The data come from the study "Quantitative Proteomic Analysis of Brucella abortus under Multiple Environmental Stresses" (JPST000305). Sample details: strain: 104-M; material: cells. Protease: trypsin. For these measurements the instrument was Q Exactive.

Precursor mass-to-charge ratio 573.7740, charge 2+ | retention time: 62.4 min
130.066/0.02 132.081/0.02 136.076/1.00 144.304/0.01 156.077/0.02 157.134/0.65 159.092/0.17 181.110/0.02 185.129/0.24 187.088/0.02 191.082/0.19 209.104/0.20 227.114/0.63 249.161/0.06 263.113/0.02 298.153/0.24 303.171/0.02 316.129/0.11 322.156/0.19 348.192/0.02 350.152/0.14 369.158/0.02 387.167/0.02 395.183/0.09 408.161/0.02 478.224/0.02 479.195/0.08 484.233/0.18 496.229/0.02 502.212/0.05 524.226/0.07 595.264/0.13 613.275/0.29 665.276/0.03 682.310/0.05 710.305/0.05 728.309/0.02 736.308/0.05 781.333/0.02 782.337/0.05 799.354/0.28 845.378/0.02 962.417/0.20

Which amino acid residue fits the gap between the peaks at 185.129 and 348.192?
The gap amounts to 163.063; the matching residue is tyrosine (Y) at residue mass 163.063.

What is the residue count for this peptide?
The peptide has 9 residues.

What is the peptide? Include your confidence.
ALYWEWAHA, probability 0.99

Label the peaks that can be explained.
- 136.076: imm. Y
- 157.134: a2
- 159.092: imm. W
- 185.129: b2
- 209.104: y2-H2O
- 227.114: y2
- 298.153: y3
- 316.129: internal WE
- 322.156: internal YW-CO
- 348.192: b3
- 350.152: internal YW
- 369.158: internal EWA-H2O
- 387.167: internal EWA
- 395.183: internal WAH
- 479.195: internal YWE
- 484.233: y4
- 502.212: internal WEW
- 524.226: internal EWAH
- 595.264: y5-H2O
- 613.275: y5
- 665.276: internal YWEW
- 799.354: y6
- 962.417: y7